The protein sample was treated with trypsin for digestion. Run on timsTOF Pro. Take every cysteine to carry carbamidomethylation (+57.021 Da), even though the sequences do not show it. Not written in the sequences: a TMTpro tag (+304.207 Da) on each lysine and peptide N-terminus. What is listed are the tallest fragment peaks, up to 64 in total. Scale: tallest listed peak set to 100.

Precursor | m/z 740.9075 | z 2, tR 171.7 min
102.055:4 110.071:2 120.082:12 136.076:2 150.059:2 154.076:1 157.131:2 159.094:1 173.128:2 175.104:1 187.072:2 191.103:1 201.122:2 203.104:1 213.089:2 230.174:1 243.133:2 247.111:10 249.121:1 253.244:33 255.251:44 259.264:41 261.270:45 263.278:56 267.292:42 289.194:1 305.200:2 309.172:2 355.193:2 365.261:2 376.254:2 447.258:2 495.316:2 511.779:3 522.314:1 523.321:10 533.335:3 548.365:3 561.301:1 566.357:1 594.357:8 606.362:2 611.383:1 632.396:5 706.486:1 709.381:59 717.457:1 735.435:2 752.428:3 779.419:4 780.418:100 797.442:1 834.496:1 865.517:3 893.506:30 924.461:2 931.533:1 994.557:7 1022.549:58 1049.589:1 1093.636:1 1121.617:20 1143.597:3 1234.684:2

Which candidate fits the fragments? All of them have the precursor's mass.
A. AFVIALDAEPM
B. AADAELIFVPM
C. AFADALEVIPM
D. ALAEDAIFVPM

Select C (AFADALEVIPM). Matched b and y ions stand at 5 for A, 4 for B, 10 for C and 4 for D.

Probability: 99%
Assignments: 150.059 -> y1+ +M; 247.111 -> y2+ +P; 376.254 -> b1+ +A; 523.321 -> b2+ +F; 594.357 -> b3+ +A; 709.381 -> b4+ +D; 780.418 -> b5+ +A; 893.506 -> b6+ +L; 1022.549 -> b7+ +E; 1121.617 -> b8+ +V; 566.357 -> a3+; 752.428 -> a5+; 865.517 -> a6+; 994.557 -> a7+; 187.072 -> internal AD; 243.133 -> internal LE; 102.055 -> imm E; 120.082 -> imm F